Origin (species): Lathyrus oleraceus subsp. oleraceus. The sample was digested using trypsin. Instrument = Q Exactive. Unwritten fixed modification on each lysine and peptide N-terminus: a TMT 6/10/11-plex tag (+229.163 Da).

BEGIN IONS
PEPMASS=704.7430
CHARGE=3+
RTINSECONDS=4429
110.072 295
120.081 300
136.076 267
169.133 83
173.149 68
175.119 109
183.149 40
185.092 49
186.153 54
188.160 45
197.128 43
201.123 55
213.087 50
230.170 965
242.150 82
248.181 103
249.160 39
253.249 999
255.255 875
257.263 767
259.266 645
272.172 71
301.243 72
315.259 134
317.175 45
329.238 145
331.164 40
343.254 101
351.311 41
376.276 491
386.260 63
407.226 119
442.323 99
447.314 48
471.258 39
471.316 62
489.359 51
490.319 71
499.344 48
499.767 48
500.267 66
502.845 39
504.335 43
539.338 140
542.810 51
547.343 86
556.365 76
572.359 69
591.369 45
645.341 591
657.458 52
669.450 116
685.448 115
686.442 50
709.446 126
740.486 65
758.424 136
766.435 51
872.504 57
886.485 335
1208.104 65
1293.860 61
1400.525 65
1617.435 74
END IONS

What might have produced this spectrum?
- VSNDIQLQLYGLYK, probability 99%

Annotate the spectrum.
y1 376.276
y2 539.338
y4 709.446
y5 872.504
b1 329.238
b4 645.341
b5 758.424
b6 886.485
a1 301.243
imm. Y 136.076
tag ion 230.170

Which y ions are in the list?
y1, y2, y4 and y5.

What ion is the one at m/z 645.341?
Peak at m/z 645.341, assigned b4: the first 4 residues (VSND), charge 1+.